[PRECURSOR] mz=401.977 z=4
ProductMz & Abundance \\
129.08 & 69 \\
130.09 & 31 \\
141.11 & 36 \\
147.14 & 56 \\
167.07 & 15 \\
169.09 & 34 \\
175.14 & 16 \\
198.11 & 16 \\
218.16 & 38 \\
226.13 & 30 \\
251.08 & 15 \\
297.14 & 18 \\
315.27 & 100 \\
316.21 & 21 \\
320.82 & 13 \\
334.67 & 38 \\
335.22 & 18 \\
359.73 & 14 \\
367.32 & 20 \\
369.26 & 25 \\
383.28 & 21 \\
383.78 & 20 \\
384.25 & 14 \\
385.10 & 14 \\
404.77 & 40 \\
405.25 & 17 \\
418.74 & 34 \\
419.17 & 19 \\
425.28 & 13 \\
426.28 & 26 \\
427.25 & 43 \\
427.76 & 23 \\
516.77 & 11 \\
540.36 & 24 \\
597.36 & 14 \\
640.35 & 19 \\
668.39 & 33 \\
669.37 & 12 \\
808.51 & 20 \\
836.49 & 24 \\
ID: AGSKRPAPAQTPQPAK
Conf.: firm, 99%
PTMs: none | Molecular formula: C69H117N23O21 | Calculated mass: 1603.8794 Da | Explained intensity: 50% | Protein: Nucleoplasmin-like domain-containing protein (CHLRE_12g551050v5, A0A2K3D658) | Observed mass: 1603.879 Da | Residues whose order the peaks leave open: A1-G2, S3-P6, Q10-T11, P12-Q13
Peak labels: 129.08: b2 | 147.14: y1 | 198.11: b3-H2O | 218.16: y2 | 297.14: y3-H2O | 315.27: y3 | 334.67: b7++ | 383.28: b8++ | 418.74: b9++ | 425.28: y4-H2O | 426.28: y4-NH3 | 540.36: y5 | 597.36: b6 | 668.39: b7 | 669.37: b7 M+1 | 836.49: b9

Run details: Species of origin: Chlamydomonas reinhardtii. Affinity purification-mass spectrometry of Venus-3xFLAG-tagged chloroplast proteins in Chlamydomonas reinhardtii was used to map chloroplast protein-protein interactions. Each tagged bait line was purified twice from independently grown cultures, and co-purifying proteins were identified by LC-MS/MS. The sample: material: cells; genotype: expressing Venus-3xFLAG-tagged chloroplast protein; treatment: anti-FLAG affinity purification; medium: TP medium, air bubbling, 150 umol photons m-2 s-1 light; extract: FLAG pull-down eluate, in-gel tryptic digest. Digestion enzyme: trypsin. Which instrument? Orbitrap Fusion Lumos. Fragments were measured at unit resolution, so match them within 0.5 m/z.